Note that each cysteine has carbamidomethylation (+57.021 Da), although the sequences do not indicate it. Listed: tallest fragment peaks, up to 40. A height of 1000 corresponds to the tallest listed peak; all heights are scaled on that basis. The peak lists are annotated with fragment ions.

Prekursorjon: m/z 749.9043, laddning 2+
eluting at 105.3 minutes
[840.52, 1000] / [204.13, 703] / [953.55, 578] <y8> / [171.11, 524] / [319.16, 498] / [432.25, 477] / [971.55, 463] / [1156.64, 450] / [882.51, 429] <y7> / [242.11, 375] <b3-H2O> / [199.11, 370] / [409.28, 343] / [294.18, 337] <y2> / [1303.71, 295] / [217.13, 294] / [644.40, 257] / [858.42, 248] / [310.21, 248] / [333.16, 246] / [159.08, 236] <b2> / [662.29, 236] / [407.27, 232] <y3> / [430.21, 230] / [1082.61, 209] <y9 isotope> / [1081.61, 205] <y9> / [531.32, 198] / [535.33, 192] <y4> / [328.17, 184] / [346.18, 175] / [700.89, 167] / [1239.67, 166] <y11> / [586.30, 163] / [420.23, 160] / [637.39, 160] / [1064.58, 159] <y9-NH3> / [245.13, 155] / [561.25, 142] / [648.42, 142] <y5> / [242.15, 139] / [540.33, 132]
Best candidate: GTTGTQASFLQLFK (0.90)
Molecular formula: C68H107N17O21; Calculated monoisotopic mass: 1497.7827 Da; Matched intensity: 27%; Bond coverage: 9 of 13; Protein: Adenylosuccinate lyase (A0A8R1WLQ0); Taxon: Bombyx mori; Neutral mass: 1497.794 Da

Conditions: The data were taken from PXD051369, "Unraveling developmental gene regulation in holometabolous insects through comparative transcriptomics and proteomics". Derived from Bombyx mori. Conditions of this sample: material: whole animal; time: pupa, day 3 post-pupation; stage: pupa. Digestion: trypsin. Fragmentation: HCD; instrument: Orbitrap Exploris 480.